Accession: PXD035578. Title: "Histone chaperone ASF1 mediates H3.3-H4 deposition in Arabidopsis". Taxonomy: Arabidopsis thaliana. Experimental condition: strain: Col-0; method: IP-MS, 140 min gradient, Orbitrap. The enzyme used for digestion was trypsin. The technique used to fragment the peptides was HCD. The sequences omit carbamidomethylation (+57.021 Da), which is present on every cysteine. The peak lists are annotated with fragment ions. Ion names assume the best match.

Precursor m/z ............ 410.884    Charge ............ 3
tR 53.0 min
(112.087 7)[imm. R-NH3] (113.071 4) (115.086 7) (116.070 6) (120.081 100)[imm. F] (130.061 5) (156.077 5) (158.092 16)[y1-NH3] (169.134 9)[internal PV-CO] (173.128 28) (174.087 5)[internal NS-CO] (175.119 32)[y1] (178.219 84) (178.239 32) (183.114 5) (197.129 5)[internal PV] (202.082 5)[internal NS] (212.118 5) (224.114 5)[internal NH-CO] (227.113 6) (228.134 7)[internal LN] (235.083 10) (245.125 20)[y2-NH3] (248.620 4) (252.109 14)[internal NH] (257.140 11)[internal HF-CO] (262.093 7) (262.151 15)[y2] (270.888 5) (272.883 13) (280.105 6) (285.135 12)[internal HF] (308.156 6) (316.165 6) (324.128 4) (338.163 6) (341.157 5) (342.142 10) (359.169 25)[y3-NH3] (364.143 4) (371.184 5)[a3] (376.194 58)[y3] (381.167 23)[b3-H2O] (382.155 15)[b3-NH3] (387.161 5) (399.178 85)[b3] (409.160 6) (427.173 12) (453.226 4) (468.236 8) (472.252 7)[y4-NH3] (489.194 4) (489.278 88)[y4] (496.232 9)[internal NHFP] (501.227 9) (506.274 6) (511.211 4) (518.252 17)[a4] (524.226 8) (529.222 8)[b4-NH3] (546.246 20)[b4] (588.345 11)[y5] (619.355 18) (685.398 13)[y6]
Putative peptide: FNHFPVLNSR (99%)
PTMs: none
Elemental formula: C57H83N17O14
Calculated mass: 1229.6305 Da
Explained intensity: 64%
Cleavages seen: 7 of 9
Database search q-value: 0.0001